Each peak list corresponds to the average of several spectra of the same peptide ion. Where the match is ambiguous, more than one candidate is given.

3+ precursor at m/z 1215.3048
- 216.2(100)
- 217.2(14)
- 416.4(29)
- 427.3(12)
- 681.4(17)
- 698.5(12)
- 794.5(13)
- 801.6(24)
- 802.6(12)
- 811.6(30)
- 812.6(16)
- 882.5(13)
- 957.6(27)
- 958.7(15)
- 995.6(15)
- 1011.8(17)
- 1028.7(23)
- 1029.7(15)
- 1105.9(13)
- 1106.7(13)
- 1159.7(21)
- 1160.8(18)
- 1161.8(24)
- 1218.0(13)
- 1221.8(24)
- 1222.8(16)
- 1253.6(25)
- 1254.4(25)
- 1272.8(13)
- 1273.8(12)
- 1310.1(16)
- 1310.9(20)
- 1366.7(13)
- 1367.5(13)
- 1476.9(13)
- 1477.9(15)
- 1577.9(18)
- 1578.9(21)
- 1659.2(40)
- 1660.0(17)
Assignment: TNIPTNNSALIAIIADEDTVTGFLMAGVGNVDLRK - high, 90%
PTMs: none
Elemental formula: C158H263N43O53S
Calculated monoisotopic mass: 3642.8927 Da
Matched intensity: 60%
Backbone bonds with an ion: 15 of 34
Residues whose order the peaks leave open: T1-N2, P4-A9, I13-D16, E17-V20, G22-F23, G27-V28, G29-D32, L33-K35
Peak assignments: b2 (216.2), y3 (416.4), y7 (801.6), y7 isotope (802.6), y8-H2O (882.5), y9 (957.6), y9 isotope (958.7), y19²⁺ (1011.8), y10 (1028.7), y10 isotope (1029.7), y32³⁺ (1105.9), y11 (1159.7), y11 isotope (1160.8), y23²⁺ (1218.0), y24²⁺ (1253.6), y12 (1272.8), y12 isotope (1273.8), y25²⁺ (1310.1), y26²⁺ (1366.7), y14 (1476.9), y14 isotope (1477.9), y15 (1577.9), y15 isotope (1578.9)

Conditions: The sample was taken from Zea mays. Precursor fragmentation: HCD. MS2 resolution: low (0.5 m/z tolerance).